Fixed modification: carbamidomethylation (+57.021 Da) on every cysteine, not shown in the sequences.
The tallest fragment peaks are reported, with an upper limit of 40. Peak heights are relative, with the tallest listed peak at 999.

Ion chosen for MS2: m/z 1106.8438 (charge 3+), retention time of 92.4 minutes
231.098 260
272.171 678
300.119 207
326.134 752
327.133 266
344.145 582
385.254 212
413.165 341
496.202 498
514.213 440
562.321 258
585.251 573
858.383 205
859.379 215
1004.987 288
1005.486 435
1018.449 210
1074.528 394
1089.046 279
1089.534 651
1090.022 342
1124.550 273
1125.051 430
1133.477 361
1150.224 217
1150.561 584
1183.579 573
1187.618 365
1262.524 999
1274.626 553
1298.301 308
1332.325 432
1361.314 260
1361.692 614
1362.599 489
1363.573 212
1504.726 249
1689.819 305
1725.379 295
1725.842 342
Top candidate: LKTASETEDVIANANGDDLVEDDEMEEIPR 60%; something unlisted 40%
Measured neutral mass: 3317.510 Da
Interpreted peaks: y2 at 272.171 | internal EDV-H2O at 326.134 | internal EDV at 344.145 | y3 at 385.254 | y8 at 1018.449 | b10 at 1074.528 | y9 at 1133.477 | b11 at 1187.618 | y10 at 1262.524

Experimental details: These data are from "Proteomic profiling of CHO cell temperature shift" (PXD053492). This one is from Cricetulus griseus. The sample: strain: CHO-K1 (monoclonal antibody producing); material: cells; medium: SFM-II; treatment: 37 °C (no shift). Proteolysis was carried out with trypsin. Fragment spectra were generated by HCD and measured on Orbitrap Eclipse.